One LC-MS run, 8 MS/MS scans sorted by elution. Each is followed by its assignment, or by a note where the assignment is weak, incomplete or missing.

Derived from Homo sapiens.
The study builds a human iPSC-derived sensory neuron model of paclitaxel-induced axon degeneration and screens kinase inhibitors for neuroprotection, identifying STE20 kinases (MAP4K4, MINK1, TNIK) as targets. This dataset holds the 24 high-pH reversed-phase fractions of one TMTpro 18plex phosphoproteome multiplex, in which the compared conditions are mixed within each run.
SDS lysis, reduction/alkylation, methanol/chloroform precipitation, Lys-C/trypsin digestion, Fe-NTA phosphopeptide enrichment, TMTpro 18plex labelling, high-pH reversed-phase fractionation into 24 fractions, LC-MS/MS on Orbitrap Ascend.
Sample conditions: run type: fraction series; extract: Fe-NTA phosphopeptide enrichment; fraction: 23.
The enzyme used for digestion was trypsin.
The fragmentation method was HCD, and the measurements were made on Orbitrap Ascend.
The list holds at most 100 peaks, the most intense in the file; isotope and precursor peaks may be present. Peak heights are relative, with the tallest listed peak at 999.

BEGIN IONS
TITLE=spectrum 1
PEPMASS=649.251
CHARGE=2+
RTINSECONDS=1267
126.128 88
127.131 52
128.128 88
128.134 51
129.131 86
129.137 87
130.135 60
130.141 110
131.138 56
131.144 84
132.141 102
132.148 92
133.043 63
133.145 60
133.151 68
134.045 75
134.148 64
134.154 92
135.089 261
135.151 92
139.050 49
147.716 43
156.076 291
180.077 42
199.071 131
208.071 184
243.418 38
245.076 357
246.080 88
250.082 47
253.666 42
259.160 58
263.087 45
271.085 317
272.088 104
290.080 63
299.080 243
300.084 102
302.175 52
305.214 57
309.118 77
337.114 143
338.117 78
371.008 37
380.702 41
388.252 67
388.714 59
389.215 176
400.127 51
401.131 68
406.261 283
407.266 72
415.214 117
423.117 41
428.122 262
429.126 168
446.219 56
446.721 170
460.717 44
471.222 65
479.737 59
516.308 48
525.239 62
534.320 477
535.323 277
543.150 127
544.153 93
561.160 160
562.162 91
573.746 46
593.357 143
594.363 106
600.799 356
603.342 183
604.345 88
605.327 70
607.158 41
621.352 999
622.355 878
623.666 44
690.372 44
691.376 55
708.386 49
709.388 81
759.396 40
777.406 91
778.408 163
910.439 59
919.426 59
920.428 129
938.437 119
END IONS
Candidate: [TMTpro]-TQSSS[Phospho]C[Carbamidomethyl]ED, probability 90%; else [TMTpro]-TQSS[Phospho]SC[Carbamidomethyl]ED, probability 5%
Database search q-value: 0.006
Neutral mass: 1296.487 Da
Residues whose order the peaks leave open: E7-D8
Identified fragments for the leading candidate: y2 at 263.087; y3 at 423.117; b1 at 406.261; b2 at 534.320; b3 at 621.352; b4 at 708.386; y2-18 at 245.076; b2-18 at 516.308; b3-18 at 603.342; b4-18 at 690.372; b5-98 at 777.406; a3 at 593.357; imm C(cam) at 133.043; intact tag at 305.214; reporter at 126.128; reporter at 127.131; reporter at 128.128; reporter at 128.134; reporter at 129.131; reporter at 129.137; reporter at 130.135; reporter at 130.141; reporter at 131.138; reporter at 131.144; reporter at 132.141; reporter at 132.148; reporter at 133.145; reporter at 133.151; reporter at 134.148; reporter at 134.154; reporter at 135.151; y2-18 13C at 246.080; b1 13C at 407.266; b2 13C at 535.323; a3 13C at 594.363; b3-18 13C at 604.345

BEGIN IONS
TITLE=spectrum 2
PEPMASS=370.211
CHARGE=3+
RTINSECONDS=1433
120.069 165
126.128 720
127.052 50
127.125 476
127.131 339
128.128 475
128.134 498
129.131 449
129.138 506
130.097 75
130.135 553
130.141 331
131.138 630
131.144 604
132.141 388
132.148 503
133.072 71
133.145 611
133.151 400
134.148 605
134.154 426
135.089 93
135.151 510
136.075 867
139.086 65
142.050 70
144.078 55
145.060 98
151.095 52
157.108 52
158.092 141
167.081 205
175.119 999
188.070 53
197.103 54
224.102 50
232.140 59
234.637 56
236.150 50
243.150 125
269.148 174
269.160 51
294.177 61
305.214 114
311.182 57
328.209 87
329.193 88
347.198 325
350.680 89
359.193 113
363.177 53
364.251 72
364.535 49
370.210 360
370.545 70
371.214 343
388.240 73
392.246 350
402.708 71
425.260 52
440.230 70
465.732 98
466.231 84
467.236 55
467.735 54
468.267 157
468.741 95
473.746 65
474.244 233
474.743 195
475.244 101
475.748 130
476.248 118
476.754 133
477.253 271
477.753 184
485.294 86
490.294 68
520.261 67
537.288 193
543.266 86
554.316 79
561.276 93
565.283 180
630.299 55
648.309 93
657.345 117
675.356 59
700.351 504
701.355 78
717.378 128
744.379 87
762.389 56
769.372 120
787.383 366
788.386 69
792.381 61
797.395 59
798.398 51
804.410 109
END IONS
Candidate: [TMTpro]-SYS[Dehydrated]PGRR, probability 90%
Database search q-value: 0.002
Neutral mass: 1107.611 Da
Residues whose order the peaks leave open: G5-R6
Identified fragments: y1 at 175.119; y3 at 388.240; y4 at 485.294; y4^2+ at 243.150; y5 at 554.316; y6 at 717.378; y6^2+ at 359.193; b1 at 392.246; y1-18 at 157.108; y1-17 at 158.092; y4-17 at 468.267; y4-17^2+ at 234.637; y5-17 at 537.288; y5-17^2+ at 269.148; y6-17 at 700.351; y6-17^2+ at 350.680; a1 at 364.251; parent-17^3+ at 364.535; parent^3+ at 370.210; int S[Dehydrated]P-28 at 139.086; int S[Dehydrated]P at 167.081; int S[Dehydrated]PG at 224.102; int PGR at 311.182; imm Y at 136.075; intact tag at 305.214; reporter at 126.128; reporter at 127.125; reporter at 127.131; reporter at 128.128; reporter at 128.134; reporter at 129.131; reporter at 129.138; reporter at 130.135; reporter at 130.141; reporter at 131.138; reporter at 131.144; reporter at 132.141; reporter at 132.148; reporter at 133.145; reporter at 133.151; reporter at 134.148; reporter at 134.154; reporter at 135.151; parent^3+ 13C at 370.545; y6-17 13C at 701.355

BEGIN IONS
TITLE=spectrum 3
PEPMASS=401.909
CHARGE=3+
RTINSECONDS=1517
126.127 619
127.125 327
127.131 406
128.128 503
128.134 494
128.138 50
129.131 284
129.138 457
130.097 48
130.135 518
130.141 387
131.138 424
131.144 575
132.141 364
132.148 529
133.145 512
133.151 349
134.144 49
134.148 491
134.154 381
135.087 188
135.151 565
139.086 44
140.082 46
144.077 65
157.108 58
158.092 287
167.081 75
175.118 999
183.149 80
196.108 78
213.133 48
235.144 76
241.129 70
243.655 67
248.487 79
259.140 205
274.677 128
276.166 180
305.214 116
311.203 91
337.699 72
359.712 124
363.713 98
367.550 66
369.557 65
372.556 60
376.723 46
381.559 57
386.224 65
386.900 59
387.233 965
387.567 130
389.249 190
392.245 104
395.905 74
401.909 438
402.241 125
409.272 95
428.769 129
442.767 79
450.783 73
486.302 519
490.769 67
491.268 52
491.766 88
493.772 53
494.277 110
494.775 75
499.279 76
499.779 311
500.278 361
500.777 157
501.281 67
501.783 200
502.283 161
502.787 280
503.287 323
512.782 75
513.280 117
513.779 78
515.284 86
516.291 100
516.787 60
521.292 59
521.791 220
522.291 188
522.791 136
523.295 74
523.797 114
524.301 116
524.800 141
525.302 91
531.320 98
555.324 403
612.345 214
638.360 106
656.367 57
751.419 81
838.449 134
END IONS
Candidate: [TMTpro]-SRTS[Dehydrated]PITR, probability 90%
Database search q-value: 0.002
Neutral mass: 1202.705 Da
Residues whose order the peaks leave open: none
Identified fragments: y1 at 175.118; y2 at 276.166; y3 at 389.249; y4 at 486.302; y4^2+ at 243.655; y5 at 555.324; y6 at 656.367; b1 at 392.245; b2^2+ at 274.677; b4^2+ at 359.712; y1-18 at 157.108; y1-17 at 158.092; y2-17 at 259.140; y4-17^2+ at 235.144; y6-18 at 638.360; b2-17 at 531.320; parent-18^3+ at 395.905; parent^3+ at 401.909; intact tag at 305.214; reporter at 126.127; reporter at 127.125; reporter at 127.131; reporter at 128.128; reporter at 128.134; reporter at 128.138; reporter at 129.131; reporter at 129.138; reporter at 130.135; reporter at 130.141; reporter at 131.138; reporter at 131.144; reporter at 132.141; reporter at 132.148; reporter at 133.145; reporter at 133.151; reporter at 134.144; reporter at 134.148; reporter at 134.154; reporter at 135.151; parent^3+ 13C at 402.241

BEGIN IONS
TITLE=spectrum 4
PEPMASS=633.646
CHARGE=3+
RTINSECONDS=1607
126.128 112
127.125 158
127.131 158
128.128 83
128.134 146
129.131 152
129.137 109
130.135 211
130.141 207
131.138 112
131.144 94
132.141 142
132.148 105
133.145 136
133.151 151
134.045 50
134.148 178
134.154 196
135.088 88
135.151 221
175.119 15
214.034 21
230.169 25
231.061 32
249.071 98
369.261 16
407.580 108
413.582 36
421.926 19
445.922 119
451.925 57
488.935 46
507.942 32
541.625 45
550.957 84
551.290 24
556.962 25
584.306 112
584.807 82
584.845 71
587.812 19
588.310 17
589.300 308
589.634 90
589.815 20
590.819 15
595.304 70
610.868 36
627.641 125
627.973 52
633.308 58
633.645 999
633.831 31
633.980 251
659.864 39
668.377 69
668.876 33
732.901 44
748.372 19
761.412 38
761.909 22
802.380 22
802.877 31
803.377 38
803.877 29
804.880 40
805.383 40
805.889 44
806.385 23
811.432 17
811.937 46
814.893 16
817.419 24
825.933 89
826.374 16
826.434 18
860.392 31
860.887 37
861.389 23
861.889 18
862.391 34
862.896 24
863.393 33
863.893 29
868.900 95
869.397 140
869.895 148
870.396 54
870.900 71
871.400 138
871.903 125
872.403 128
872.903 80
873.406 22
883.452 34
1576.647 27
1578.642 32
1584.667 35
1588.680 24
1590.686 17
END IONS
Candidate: [TMTpro]-K[TMTpro]RET[Dehydrated]DDEGEDD, probability 60%; else [TMTpro]-K[TMTpro]RETDD[Dehydrated]EGEDD, probability 15%; else [TMTpro]-K[TMTpro]RETD[Dehydrated]DEGEDD, probability 10%
Neutral mass: 1897.916 Da
Identified fragments for the leading candidate: y2 at 249.071; b1^2+ at 369.261; b5^2+ at 610.868; b6^2+ at 668.377; b7^2+ at 732.901; b8^2+ at 761.412; b9^2+ at 825.933; b10^2+ at 883.452; y2-18 at 231.061; b6-17^2+ at 659.864; b9-17^2+ at 817.419; parent-18^3+ at 627.641; parent^3+ at 633.645; reporter at 126.128; reporter at 127.125; reporter at 127.131; reporter at 128.128; reporter at 128.134; reporter at 129.131; reporter at 129.137; reporter at 130.135; reporter at 130.141; reporter at 131.138; reporter at 131.144; reporter at 132.141; reporter at 132.148; reporter at 133.145; reporter at 133.151; reporter at 134.148; reporter at 134.154; reporter at 135.151; parent-18^3+ 13C at 627.973; parent^3+ 13C at 633.980; b6^2+ 13C at 668.876; b8^2+ 13C at 761.909; b9^2+ 13C at 826.434

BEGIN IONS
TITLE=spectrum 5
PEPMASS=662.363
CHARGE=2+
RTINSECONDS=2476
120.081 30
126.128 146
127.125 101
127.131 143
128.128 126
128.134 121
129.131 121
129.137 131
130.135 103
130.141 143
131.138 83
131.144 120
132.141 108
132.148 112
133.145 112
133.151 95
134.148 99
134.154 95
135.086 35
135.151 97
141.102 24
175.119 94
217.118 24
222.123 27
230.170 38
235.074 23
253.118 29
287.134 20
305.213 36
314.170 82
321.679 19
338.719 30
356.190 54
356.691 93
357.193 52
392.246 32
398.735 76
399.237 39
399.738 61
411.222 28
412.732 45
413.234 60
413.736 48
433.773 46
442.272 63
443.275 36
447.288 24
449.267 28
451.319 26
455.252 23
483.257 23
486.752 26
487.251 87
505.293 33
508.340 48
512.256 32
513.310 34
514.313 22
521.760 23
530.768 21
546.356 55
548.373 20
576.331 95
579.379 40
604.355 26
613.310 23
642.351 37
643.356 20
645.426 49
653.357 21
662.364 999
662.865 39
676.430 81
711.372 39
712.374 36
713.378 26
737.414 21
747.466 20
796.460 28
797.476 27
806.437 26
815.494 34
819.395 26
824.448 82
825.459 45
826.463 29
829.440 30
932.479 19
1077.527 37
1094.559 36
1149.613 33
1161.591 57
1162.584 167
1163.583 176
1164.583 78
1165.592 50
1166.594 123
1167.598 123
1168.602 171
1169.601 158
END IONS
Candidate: [TMTpro]-SLS[Dehydrated]YSPVER, probability 20%; else [TMTpro]-SLSYS[Dehydrated]PVER, probability 15%
Neutral mass: 1322.711 Da
Identified fragments for the leading candidate: y1 at 175.119; y7 at 819.395; y8 at 932.479; b1 at 392.246; b4 at 737.414; b5 at 824.448; b8 at 1149.613; y2-17 at 287.134; y4-17 at 483.257; b5-18 at 806.437; a3 at 546.356; parent-18^2+ at 653.357; parent^2+ at 662.364; intact tag at 305.213; reporter at 126.128; reporter at 127.125; reporter at 127.131; reporter at 128.128; reporter at 128.134; reporter at 129.131; reporter at 129.137; reporter at 130.135; reporter at 130.141; reporter at 131.138; reporter at 131.144; reporter at 132.141; reporter at 132.148; reporter at 133.145; reporter at 133.151; reporter at 134.148; reporter at 134.154; reporter at 135.151; parent^2+ 13C at 662.865; b5 13C at 825.459; b5 13C2 at 826.463

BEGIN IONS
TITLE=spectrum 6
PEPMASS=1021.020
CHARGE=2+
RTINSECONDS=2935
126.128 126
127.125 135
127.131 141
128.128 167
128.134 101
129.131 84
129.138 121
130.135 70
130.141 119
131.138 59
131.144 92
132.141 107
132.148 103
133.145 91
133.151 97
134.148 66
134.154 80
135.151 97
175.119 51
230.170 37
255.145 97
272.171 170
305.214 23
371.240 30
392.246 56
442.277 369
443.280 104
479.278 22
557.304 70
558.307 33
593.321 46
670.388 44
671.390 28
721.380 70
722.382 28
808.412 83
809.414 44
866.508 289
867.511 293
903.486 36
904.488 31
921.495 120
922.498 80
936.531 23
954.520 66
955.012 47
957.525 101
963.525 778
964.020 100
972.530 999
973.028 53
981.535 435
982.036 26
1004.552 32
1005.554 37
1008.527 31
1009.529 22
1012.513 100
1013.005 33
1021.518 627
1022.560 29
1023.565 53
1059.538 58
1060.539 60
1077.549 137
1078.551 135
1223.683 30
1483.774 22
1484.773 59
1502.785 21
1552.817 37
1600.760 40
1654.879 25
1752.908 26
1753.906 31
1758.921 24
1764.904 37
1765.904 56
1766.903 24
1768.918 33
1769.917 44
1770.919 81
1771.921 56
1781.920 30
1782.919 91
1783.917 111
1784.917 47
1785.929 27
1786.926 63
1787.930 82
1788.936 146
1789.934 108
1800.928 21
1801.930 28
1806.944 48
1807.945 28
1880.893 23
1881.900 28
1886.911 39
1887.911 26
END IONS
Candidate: [TMTpro]-SSNQSISS[Phospho]PVLDAVPR, probability 99%
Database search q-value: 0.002
Neutral mass: 2040.025 Da
Residues whose order the peaks leave open: P9-V10
Identified fragments: y1 at 175.119; y2 at 272.171; y3 at 371.240; y4 at 442.277; y5 at 557.304; y6 at 670.388; y8 at 866.508; b1 at 392.246; b2 at 479.278; b3 at 593.321; b4 at 721.380; b5 at 808.412; b6 at 921.495; b7 at 1008.527; y2-17 at 255.145; b6-18 at 903.486; b8-98 at 1077.549; parent-17^2+ at 1012.513; intact tag at 305.214; reporter at 126.128; reporter at 127.125; reporter at 127.131; reporter at 128.128; reporter at 128.134; reporter at 129.131; reporter at 129.138; reporter at 130.135; reporter at 130.141; reporter at 131.138; reporter at 131.144; reporter at 132.141; reporter at 132.148; reporter at 133.145; reporter at 133.151; reporter at 134.148; reporter at 134.154; reporter at 135.151; y4 13C at 443.280; y5 13C at 558.307; y6 13C at 671.390; b4 13C at 722.382; b5 13C at 809.414; y8 13C at 867.511; b6-18 13C at 904.488; b6 13C at 922.498; b7 13C at 1009.529; parent-17^2+ 13C at 1013.005; b8-98 13C at 1078.551

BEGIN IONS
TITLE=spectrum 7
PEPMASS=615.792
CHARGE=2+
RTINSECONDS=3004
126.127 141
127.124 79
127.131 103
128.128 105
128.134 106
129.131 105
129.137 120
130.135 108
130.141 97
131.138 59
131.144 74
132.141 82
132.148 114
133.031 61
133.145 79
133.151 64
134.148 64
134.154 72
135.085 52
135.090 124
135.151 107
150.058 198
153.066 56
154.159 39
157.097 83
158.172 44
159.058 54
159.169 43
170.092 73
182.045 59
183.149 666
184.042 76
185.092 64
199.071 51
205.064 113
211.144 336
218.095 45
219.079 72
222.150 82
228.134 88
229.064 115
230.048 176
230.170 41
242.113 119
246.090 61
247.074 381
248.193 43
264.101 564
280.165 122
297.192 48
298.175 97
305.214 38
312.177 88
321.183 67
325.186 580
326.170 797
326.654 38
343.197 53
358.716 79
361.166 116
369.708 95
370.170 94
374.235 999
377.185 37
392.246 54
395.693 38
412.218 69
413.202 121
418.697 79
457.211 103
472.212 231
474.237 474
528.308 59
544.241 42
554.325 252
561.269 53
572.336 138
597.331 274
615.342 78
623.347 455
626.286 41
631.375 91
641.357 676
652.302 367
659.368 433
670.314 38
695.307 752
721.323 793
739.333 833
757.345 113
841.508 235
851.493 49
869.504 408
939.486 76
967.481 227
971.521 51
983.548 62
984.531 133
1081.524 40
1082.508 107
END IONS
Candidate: [TMTpro]-S[Phospho]PTSPLNM, probability 99%
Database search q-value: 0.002
Neutral mass: 1229.569 Da
Residues whose order the peaks leave open: P2-T3
Identified fragments: y1 at 150.058; y2 at 264.101; y3 at 377.185; y4 at 474.237; y5 at 561.269; b1 at 472.212; b3 at 670.314; b4 at 757.345; b6 at 967.481; b7 at 1081.524; y2-18 at 246.090; y2-17 at 247.074; y4-17 at 457.211; y5-17 at 544.241; b3-98 at 572.336; b3-18 at 652.302; b4-98 at 659.368; b4-18 at 739.333; b6-98 at 869.504; b7-98 at 983.548; a6 at 939.486; int SPL-18 at 280.165; int SPL at 298.175; int PLN at 325.186; int SPLN at 412.218; intact tag at 305.214; reporter at 126.127; reporter at 127.124; reporter at 127.131; reporter at 128.128; reporter at 128.134; reporter at 129.131; reporter at 129.137; reporter at 130.135; reporter at 130.141; reporter at 131.138; reporter at 131.144; reporter at 132.141; reporter at 132.148; reporter at 133.145; reporter at 133.151; reporter at 134.148; reporter at 134.154; reporter at 135.151

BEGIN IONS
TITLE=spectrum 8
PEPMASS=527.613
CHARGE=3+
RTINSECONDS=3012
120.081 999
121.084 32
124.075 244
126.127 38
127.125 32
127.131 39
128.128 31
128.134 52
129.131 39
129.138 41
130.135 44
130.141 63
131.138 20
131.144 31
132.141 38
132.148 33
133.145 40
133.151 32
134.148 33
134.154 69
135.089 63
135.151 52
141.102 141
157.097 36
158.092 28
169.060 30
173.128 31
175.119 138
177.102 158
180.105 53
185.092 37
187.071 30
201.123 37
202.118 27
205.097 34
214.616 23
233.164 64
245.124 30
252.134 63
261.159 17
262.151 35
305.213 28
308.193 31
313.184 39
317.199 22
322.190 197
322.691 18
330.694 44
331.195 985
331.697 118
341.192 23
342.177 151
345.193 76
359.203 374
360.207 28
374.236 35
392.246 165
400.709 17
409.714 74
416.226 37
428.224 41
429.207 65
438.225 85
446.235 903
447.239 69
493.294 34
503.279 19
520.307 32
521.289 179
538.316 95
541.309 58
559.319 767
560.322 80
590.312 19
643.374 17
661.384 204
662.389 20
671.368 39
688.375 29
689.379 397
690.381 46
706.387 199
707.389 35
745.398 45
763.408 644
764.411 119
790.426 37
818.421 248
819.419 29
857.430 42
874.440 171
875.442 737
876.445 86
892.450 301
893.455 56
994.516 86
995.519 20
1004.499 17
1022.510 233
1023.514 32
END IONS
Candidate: [TMTpro]-SES[Dehydrated]VEGFLSPSR, probability 90%
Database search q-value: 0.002
Neutral mass: 1579.817 Da
Residues whose order the peaks leave open: none
Identified fragments: y1 at 175.119; y2 at 262.151; y3 at 359.203; y3^2+ at 180.105; y4 at 446.235; y5 at 559.319; y6 at 706.387; y7 at 763.408; y8 at 892.450; b1 at 392.246; b2 at 521.289; b3 at 590.312; b4 at 689.379; b5 at 818.421; b6 at 875.442; b7 at 1022.510; y1-17 at 158.092; y2-17 at 245.124; y3-18 at 341.192; y3-17 at 342.177; y4-18 at 428.224; y4-17 at 429.207; y4-18^2+ at 214.616; y5-18 at 541.309; y6-18 at 688.375; y7-18 at 745.398; y8-18 at 874.440; b2-18 at 503.279; b4-18 at 671.368; b6-18 at 857.430; b7-18 at 1004.499; a2 at 493.294; a4 at 661.384; a5 at 790.426; a7 at 994.516; int SP-28 at 157.097; int EG-18 at 169.060; int LS-28 at 173.128; int GF-28 at 177.102; int SP at 185.092; int EG at 187.071; int LS at 201.123; int GF at 205.097; int FL-28 at 233.164; int FL at 261.159; imm F at 120.081; intact tag at 305.213; reporter at 126.127; reporter at 127.125; reporter at 127.131; reporter at 128.128; reporter at 128.134; reporter at 129.131; reporter at 129.138; reporter at 130.135; reporter at 130.141; reporter at 131.138; reporter at 131.144; reporter at 132.141; reporter at 132.148; reporter at 133.145; reporter at 133.151; reporter at 134.148; reporter at 134.154; reporter at 135.151; imm F 13C at 121.084; y3 13C at 360.207; y4 13C at 447.239; y5 13C at 560.322; a4 13C at 662.389; b4 13C at 690.381; y6 13C at 707.389; y7 13C at 764.411; b5 13C at 819.419; b6 13C at 876.445; y8 13C at 893.455; a7 13C at 995.519; b7 13C at 1023.514